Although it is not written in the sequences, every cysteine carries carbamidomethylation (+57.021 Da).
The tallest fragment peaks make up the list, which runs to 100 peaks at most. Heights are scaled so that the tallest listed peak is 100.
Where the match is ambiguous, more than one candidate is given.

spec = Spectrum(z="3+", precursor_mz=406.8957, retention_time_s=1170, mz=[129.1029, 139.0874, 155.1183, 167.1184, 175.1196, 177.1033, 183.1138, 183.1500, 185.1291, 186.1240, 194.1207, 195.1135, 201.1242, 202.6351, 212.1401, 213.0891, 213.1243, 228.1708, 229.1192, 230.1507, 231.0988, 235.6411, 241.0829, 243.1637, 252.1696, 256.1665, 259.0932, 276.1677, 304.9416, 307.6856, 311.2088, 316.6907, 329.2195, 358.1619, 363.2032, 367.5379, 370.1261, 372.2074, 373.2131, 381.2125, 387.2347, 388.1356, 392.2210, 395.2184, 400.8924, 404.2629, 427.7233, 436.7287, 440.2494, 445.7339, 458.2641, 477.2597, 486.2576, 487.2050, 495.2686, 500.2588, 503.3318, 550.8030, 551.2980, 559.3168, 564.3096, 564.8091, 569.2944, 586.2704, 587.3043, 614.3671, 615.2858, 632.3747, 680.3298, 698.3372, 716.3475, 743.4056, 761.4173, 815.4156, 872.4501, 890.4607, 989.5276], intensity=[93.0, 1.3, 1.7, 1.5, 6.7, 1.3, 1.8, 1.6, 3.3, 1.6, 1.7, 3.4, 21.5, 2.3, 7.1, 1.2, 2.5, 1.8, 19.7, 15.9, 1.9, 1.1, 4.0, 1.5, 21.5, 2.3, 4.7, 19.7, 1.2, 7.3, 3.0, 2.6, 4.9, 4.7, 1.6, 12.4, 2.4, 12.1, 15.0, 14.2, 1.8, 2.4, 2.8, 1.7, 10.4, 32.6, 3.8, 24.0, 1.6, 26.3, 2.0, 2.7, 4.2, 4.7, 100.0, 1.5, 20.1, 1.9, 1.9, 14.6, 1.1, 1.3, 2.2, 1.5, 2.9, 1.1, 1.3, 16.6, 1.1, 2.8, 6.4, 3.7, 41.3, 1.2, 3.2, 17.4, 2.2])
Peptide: TKVEEEVKTR
Assignment confidence: 99%
Lower-ranked matches: nothing close
Mods: none
Chemical formula: C51H91N15O19
Precursor error: +3.0 ppm
Share of listed intensity explained: 78%
Backbone bonds with an ion: 9 of 9
Stretches of unproven order: none
Ions assigned:
y8 2+	495.27
y6	761.42
y3	404.26
y7 2+	445.73
y7-H2O 2+	436.73
int. VE-CO	201.12
y4 2+	252.17
y4	503.33
y2	276.17
int. VE	229.12
y7	890.46
y5	632.37
b2	230.15
y9 3+	373.21
y9 2+	559.32
y6 2+	381.21
y6-H2O 2+	372.21
precursor-H2O 3+	400.89
y5-H2O 2+	307.69
b2-H2O	212.14
y1	175.12
b6	716.35
b3	329.22
int. EE	259.09
int. VEEE	487.21
int. VEE	358.16
int. KVEE	486.26
int. EE-H2O	241.08
y6-H2O	743.41
y7-H2O	872.45
b3-H2O	311.21
b5	587.30
b6-H2O	698.34
y5 2+	316.69
b2-NH3	213.12
int. EEE-H2O	370.13
int. EEE	388.14
y3 2+	202.64
b5-H2O	569.29
y8	989.53
b4	458.26
y9-NH3 2+	550.80
int. EE-CO	231.10
int. KV	228.17
y3-NH3	387.23
y3-NH3 2+	194.12
b4-H2O	440.25
y4-H2O 2+	243.16
b7	815.42
y5-H2O	614.37

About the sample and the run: The sample is from Homo sapiens. Proteins were cut into peptides with trypsin. The fragments were produced by HCD.